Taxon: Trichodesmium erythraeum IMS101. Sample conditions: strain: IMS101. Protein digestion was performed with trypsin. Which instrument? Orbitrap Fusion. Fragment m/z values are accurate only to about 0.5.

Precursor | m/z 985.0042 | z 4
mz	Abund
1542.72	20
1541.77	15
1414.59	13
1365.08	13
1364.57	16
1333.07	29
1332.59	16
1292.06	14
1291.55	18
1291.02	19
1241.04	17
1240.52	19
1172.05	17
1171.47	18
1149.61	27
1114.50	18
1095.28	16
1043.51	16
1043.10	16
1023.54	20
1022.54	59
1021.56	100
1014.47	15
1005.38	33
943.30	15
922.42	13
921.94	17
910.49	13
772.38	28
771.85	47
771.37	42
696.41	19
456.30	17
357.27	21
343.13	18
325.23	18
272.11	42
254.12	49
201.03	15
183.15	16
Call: LSALAEAGVIWVM[Oxidation]THDSIALGEDGPTHQPVEHIASLR (0.90)
Mods: oxidation on M13
Formula: C173H274N48O55S
Precursor error: +0.9 ppm
Explained intensity: 55%
Bonds covered: 13 of 36
Species: Trichodesmium erythraeum
Neutral mass: 3935.988 Da
Order not fixed by the main ion series: L1-S2, L4-A5, E6-V12, T14-H15, S17-I18, A19-L20, G21-D23, G24-H27, P29-E31, H32-R37
Marked peaks:
b2-18	183.15
b2	201.03
b3-18	254.12
b3	272.11
b5	456.30
y6	696.41
y14^2+	771.85
y17^2+	921.94
y19^2+	1014.47
y9	1021.56
y9 isotope	1022.54
y21^2+	1114.50
y10	1149.61
y22^2+	1171.47
y23^2+ or y35-18^3+	1240.52
y24^2+	1291.02
y25^2+	1364.57
y14	1541.77